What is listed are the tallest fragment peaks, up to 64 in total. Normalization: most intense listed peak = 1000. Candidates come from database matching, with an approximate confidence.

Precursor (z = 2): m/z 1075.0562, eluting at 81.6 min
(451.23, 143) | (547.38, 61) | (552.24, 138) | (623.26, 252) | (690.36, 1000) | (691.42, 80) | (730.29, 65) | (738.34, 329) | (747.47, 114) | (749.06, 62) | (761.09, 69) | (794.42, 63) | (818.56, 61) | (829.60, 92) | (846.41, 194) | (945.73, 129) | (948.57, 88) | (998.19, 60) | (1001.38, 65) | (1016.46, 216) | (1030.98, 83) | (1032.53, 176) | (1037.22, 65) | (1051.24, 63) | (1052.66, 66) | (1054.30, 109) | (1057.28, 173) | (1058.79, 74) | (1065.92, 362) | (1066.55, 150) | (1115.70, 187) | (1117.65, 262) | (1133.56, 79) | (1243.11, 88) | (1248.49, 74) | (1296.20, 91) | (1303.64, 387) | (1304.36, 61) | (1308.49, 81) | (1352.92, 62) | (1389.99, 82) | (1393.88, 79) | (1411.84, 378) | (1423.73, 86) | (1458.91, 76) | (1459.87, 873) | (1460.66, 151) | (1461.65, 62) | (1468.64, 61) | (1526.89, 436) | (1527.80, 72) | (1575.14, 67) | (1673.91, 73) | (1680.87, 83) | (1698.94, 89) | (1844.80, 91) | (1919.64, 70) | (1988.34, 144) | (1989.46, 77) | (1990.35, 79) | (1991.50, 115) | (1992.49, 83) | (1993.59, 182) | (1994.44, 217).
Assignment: (+304.21)-NGVDGVWTYDDATK(+304.21) (prob. 99%)
Precursor error: -0.3 ppm | Cleavages seen: 10 of 13 | Protein: Immunoglobulin G-binding protein G (spg, P06654) | Position in protein: 333-346 | Protein's organism: Streptococcus sp. | Peptide ends: one end was not made by the enzyme | Order not shown by the fragments: N1-G2, V3-D4, Y9-D10
Matched peaks:
(451.23, 143) y(1) | (547.38, 61) a(3) | (552.24, 138) y(2) | (623.26, 252) y(3) | (690.36, 1000) b(4) | (691.42, 80) b(4) isotope | (730.29, 65) ? | (738.34, 329) y(4) | (747.47, 114) b(5) | (749.06, 62) ? | (761.09, 69) ? | (794.42, 63) ? | (818.56, 61) a(6) | (829.60, 92) b(6)-NH3 | (846.41, 194) b(6) | (945.73, 129) ? | (948.57, 88) ? | (998.19, 60) ? | (1001.38, 65) ? | (1016.46, 216) y(6) | (1030.98, 83) ? | (1032.53, 176) b(7) | (1037.22, 65) ? | (1051.24, 63) ? | (1052.66, 66) ? | (1054.30, 109) ? | (1057.28, 173) ? | (1058.79, 74) ? | (1065.92, 362) parent-H2O++ | (1066.55, 150) ? | (1115.70, 187) b(8)-H2O | (1117.65, 262) y(7) | (1133.56, 79) b(8) | (1243.11, 88) ? | (1248.49, 74) ? | (1296.20, 91) ? | (1303.64, 387) y(8) | (1304.36, 61) ? | (1308.49, 81) ? | (1352.92, 62) ? | (1389.99, 82) ? | (1393.88, 79) ? | (1411.84, 378) b(10) | (1423.73, 86) ? | (1458.91, 76) ? | (1459.87, 873) y(10) | (1460.66, 151) ? | (1461.65, 62) ? | (1468.64, 61) ? | (1526.89, 436) b(11) | (1527.80, 72) b(11) isotope | (1575.14, 67) ? | (1673.91, 73) y(12) | (1680.87, 83) b(13)-H2O | (1698.94, 89) b(13) | (1844.80, 91) ? | (1919.64, 70) ? | (1988.34, 144) ? | (1989.46, 77) ? | (1990.35, 79) ? | (1991.50, 115) ? | (1992.49, 83) ? | (1993.59, 182) ? | (1994.44, 217) ?.

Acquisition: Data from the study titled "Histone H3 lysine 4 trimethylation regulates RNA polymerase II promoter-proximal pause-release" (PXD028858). Organism(s): Mus musculus. Sample conditions: strain: E14 embryonic stem cells, DPY30-mAID; material: cells; extract: immunoprecipitate; mixed conditions: vehicle (DMSO) 0 h and auxin 8 h; anti-RNA polymerase II and IgG control pull-downs. Digestion enzyme: trypsin. Instrument used: Orbitrap Fusion Lumos. Fragmentation used: CID. The fragment scans are low resolution (about ±0.5 m/z).